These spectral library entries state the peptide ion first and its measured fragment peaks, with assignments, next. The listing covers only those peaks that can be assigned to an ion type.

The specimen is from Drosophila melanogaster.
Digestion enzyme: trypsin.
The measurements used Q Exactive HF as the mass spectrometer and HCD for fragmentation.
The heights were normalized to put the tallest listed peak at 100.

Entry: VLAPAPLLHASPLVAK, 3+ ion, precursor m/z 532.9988
[129.102,33] [y1-H2O]  [130.086,21] [y1-NH3]  [147.113,31] [y1]  [185.165,100] [a2]  [213.160,76] [b2]  [218.149,22] [y2]
[282.182,5] [internal LAP]  [284.194,13] [b3]  [317.219,5] [y3]  [379.234,5] [internal PAPL]  [468.284,7] [y9++]  [573.355,57] [y11++]
[608.873,7] [y12++]  [614.389,7] [y6]  [619.355,7] [internal PLLHAS]  [657.399,26] [y13++]  [685.428,24] [y7]  [692.919,5] [y14++]
[822.491,35] [y8]  [935.565,14] [y9]  [1145.702,14] [y11]
Probability: 0.99

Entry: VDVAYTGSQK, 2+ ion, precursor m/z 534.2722
[84.045,3] [Q-NH3 immonium]  [84.082,4] [K-NH3 immonium]  [101.071,8] [Q immonium]  [129.103,14] [y1-H2O]  [130.086,4] [y1-NH3]  [136.076,19] [Y immonium]
[143.118,28] [internal VA-CO]  [147.113,13] [y1]  [171.113,14] [internal VA]  [187.108,56] [a2]  [215.103,98] [b2]  [216.099,17] [internal SQ]
[235.109,4] [internal AY]  [257.162,4] [y2-H2O]  [258.146,14] [y2-NH3]  [275.171,10] [y2]  [286.141,16] [internal DVA]  [286.173,3] [a3]
[314.171,39] [b3]  [362.204,13] [y3]  [374.170,4] [internal TGSQ]  [385.209,3] [b4]  [401.216,4] [y4-H2O]  [409.175,2] [internal YTGS]
[419.226,33] [y4]  [502.263,4] [y5-H2O]  [520.272,58] [y5]  [665.327,5] [y6-H2O]  [683.337,94] [y6]  [736.361,5] [y7-H2O]
[754.373,100] [y7]  [853.443,46] [y8]  [968.473,25] [y9]
Probability: 0.99

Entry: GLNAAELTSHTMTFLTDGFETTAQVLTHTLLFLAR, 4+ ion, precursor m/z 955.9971
[285.155,30] [b3]  [328.197,14] [a4]  [356.194,29] [b4]  [359.239,15] [y3]  [427.232,7] [b5]  [506.311,28] [y4]
[556.274,9] [b6]  [619.394,29] [y5]  [655.313,8] [b13-H2O++]  [655.816,16] [b13-NH3++]  [664.324,14] [b13++]  [729.343,7] [b14-NH3++]
[732.473,21] [y6]  [741.942,18] [y13++]  [792.471,15] [y14++]  [792.971,18] [y14++ M+1]  [833.530,35] [y7]  [842.996,37] [y15++]
[898.510,13] [y16-H2O++]  [907.524,29] [y16++]  [970.587,52] [y8]  [981.056,27] [y17++]  [994.483,8] [b10]  [1000.545,7] [y18-H2O++]
[1009.560,50] [y18++]  [1067.080,41] [y19++]  [1071.636,73] [y9]  [1095.535,16] [b11]  [1108.581,8] [y20-H2O++]  [1109.084,12] [y20-NH3++]
[1117.601,52] [y20++]  [1174.128,15] [y21++]  [1184.717,100] [y10]  [1208.576,14] [b12-H2O]  [1226.583,22] [b12]  [1247.660,6] [y22++]
[1283.783,49] [y11]  [1309.621,32] [b13-H2O]  [1327.638,27] [b13]  [1411.847,48] [y12]  [1456.684,16] [b14-H2O]  [1474.703,32] [b14]
[1482.908,27] [y13]  [1583.913,23] [y14]  [1587.780,17] [b15]  [1814.012,15] [y16]
Probability: 0.99

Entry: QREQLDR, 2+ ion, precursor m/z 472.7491
[84.045,7] [E-H2O immonium]  [86.097,22] [L/I immonium]  [88.040,3] [D immonium]  [101.071,8] [a1]  [112.087,10] [R-NH3 immonium]  [158.092,11] [y1-NH3]
[175.119,100] [y1]  [268.140,7] [b2-NH3]  [273.119,7] [y2-NH3]  [285.166,7] [b2]  [290.146,10] [y2]  [403.230,9] [y3]
[414.206,3] [b3]  [463.745,79] [parent-H2O++]  [464.240,81] [parent-NH3++]  [531.289,10] [y4]  [542.268,7] [b4]  [642.319,3] [y5-H2O]
[655.351,7] [b5]  [660.332,14] [y5]  [752.368,7] [b6-H2O]  [770.379,26] [b6]
Probability: 0.99

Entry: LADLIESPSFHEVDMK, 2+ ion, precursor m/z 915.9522
[129.102,7] [y1-H2O]  [147.113,7] [y1]  [157.133,8] [a2]  [185.129,11] [b2]  [199.180,6] [internal LI-CO]  [201.123,11] [internal DL-CO]
[215.140,5] [internal IE-CO]  [227.175,7] [internal LI]  [229.118,8] [internal DL]  [243.133,7] [internal IE]  [278.153,18] [y2]  [300.155,100] [b3]
[342.203,9] [internal DLI]  [385.244,33] [a4]  [393.179,6] [y3]  [413.239,40] [b4]  [481.204,5] [internal HEVD]  [492.250,5] [y4]
[498.329,6] [a5]  [526.323,6] [b5]  [598.262,6] [internal PSFHE]  [621.291,7] [y5]  [697.333,6] [internal PSFHEV]  [905.427,5] [y7]
[992.458,5] [y8]  [1071.488,4] [y9-H2O]  [1089.503,44] [y9]  [1158.534,5] [y10-H2O]  [1176.535,36] [y10]  [1287.568,17] [y11-H2O]
[1305.579,42] [y11]  [1418.662,20] [y12]  [1553.756,6] [b14]
Probability: 0.99